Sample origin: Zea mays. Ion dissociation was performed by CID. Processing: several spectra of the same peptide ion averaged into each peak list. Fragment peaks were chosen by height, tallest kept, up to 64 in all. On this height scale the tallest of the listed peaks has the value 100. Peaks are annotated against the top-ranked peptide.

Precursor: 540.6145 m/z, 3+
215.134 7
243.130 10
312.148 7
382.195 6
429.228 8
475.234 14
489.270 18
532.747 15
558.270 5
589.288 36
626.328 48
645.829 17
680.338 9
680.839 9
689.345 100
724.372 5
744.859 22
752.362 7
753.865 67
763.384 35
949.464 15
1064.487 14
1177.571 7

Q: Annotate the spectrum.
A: a2 215.13, b2 243.13, b3-H2O 312.15, y6²⁺ 382.20, int SILD 429.23, y7²⁺ 475.23, y4 489.27, y8²⁺ 532.75, y9²⁺ 589.29, y5 626.33, y10²⁺ 645.83, y11-H2O²⁺ 680.34, y11-H2O²⁺+i 680.84, y11²⁺ 689.35, y12-H2O²⁺ 744.86, y12²⁺ 753.87, y6 763.38, y7 949.46, y8 1064.49, y9 1177.57

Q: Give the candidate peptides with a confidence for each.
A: IESILDWHHSNLR
Confidence: 99%
Could also be: -

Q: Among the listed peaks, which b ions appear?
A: b2.